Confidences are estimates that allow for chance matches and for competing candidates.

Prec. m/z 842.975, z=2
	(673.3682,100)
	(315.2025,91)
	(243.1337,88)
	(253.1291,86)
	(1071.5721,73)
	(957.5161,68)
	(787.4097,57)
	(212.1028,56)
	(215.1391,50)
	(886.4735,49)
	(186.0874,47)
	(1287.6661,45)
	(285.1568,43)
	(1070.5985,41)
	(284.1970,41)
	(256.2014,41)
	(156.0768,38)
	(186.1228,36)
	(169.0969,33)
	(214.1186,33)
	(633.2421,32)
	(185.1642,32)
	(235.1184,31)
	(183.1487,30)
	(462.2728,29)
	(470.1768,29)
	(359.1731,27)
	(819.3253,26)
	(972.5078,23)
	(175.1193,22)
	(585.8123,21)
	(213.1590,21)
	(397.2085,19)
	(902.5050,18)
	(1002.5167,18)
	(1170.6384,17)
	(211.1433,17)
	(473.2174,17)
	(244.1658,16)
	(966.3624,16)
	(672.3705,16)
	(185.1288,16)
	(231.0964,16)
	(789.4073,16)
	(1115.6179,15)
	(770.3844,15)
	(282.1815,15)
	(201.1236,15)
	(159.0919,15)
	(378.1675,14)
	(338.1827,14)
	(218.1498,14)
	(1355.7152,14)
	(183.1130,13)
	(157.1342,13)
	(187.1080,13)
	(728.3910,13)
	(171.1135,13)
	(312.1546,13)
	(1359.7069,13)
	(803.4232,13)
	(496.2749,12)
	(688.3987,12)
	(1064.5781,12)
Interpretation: LVLDTQIVDLSEIAR (fair, 80%)
What each peak is: 175.1193 [y1]; 185.1642 [a2]; 213.1590 [b2]; 688.3987 [y6]; 728.3910 [y13-NH3++]; 803.4232 [y7]; 1359.7069 [y12]

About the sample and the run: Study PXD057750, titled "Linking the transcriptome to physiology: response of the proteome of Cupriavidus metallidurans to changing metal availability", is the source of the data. Biological source: Cupriavidus metallidurans CH34. Experimental condition: medium: Tris-buffered mineral salt medium with sodium gluconate. The protease here was trypsin. Spectra from Orbitrap Exploris 480, fragmentation method HCD.